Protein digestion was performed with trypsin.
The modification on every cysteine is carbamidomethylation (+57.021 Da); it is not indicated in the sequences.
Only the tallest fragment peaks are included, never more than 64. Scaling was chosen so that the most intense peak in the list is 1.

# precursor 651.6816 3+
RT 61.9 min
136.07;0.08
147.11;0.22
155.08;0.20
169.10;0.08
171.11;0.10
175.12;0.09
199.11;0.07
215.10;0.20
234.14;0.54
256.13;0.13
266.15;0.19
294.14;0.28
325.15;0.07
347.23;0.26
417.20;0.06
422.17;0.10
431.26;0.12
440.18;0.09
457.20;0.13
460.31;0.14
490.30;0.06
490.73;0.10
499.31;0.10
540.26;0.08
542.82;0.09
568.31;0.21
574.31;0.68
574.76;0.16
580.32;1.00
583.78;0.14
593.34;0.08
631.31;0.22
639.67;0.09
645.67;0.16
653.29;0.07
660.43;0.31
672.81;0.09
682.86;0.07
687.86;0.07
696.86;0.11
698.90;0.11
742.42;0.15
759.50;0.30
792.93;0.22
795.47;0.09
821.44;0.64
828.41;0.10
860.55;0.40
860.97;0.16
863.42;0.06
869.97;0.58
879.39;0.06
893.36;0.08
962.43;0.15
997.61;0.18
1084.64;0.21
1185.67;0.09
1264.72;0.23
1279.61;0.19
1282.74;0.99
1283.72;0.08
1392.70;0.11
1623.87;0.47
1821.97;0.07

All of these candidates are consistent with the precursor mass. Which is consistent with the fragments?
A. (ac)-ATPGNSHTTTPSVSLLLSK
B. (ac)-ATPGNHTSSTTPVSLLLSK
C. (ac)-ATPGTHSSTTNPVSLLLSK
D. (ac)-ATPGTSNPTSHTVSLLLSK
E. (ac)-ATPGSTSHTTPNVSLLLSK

(D)

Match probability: 99%
Annotated peaks: 147.11 y1, 234.14 y2, 347.23 y3, 460.31 y4, 660.43 y6, 759.50 y7, 860.55 y8, 997.61 y9, 499.31 y9++, 1084.64 y10, 542.82 y10++, 1185.67 y11, 593.34 y11++, 1282.74 y12, 698.90 y13++, 792.93 y15++, 821.44 y16++, 869.97 y17++, 580.32 y17+++, 215.10 b2, 490.30 y9-H2O++, 1264.72 y12-H2O, 1623.87 y16-H2O, 860.97 y17-H2O++, 1821.97 y18-H2O, 294.14 b3-H2O, 653.29 b7-H2O, 645.67 p-H2O+++, 155.08 PG internal, 171.11 TP-CO internal, 199.11 TP internal, 256.13 TPG internal, 457.20 PGTSN internal